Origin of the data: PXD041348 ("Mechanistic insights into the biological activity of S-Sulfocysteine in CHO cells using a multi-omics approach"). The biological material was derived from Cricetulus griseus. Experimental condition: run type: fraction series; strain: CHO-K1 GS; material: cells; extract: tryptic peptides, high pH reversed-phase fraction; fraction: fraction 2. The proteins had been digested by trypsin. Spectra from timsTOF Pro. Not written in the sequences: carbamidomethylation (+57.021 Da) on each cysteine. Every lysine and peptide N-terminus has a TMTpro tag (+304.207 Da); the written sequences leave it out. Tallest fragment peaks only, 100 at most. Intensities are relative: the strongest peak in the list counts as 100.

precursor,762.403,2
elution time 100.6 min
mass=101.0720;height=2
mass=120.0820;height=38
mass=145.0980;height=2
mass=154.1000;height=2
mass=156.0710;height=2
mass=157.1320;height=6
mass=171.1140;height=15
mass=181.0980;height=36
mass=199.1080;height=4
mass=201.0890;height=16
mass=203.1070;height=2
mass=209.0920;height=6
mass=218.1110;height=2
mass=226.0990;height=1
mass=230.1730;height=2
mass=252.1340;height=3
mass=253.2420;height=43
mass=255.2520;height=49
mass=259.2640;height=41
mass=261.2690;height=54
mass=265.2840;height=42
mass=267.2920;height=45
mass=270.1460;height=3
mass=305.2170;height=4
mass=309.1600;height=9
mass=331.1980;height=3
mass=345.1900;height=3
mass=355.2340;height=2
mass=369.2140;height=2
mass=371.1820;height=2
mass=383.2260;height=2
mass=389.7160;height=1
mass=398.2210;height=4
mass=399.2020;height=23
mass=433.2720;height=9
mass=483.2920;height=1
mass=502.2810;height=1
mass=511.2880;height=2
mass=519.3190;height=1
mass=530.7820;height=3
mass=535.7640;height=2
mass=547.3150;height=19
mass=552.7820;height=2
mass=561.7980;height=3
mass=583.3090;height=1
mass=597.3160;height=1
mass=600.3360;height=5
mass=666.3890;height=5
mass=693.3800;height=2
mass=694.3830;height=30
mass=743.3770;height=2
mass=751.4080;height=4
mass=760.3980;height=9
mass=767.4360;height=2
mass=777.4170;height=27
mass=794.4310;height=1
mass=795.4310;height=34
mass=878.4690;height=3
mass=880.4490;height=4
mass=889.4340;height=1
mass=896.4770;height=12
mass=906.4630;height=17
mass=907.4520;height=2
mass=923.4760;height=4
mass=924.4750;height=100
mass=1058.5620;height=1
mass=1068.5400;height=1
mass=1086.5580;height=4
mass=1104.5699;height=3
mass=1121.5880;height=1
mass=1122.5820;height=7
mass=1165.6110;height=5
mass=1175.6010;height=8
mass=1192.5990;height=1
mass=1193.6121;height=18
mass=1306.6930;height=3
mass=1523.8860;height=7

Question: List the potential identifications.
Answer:
* QNFTEPTAIQA	high, 99%

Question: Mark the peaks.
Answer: 218.11 y2; 331.20 y3; 600.34 y6; 433.27 b1; 547.32 b2; 694.38 b3; 795.43 b4; 924.48 b5; 1122.58 b7; 1193.61 b8; 1306.69 b9; 201.09 y2-NH3; 583.31 y6-NH3; 777.42 b4-H2O; 906.46 b5-H2O; 907.45 b5-NH3; 1104.57 b7-H2O; 1175.60 b8-H2O; 519.32 a2; 666.39 a3; 767.44 a4; 896.48 a5; 1165.61 a8; 171.11 int. PT-CO; 181.10 int. PT-H2O; 199.11 int. PT; 252.13 int. PTA-H2O; 270.15 int. PTA; 383.23 int. PTAI; 511.29 int. PTAIQ; 101.07 imm. Q; 120.08 imm. F

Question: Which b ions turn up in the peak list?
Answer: b1, b2, b3, b4, b5, b7, b8 and b9.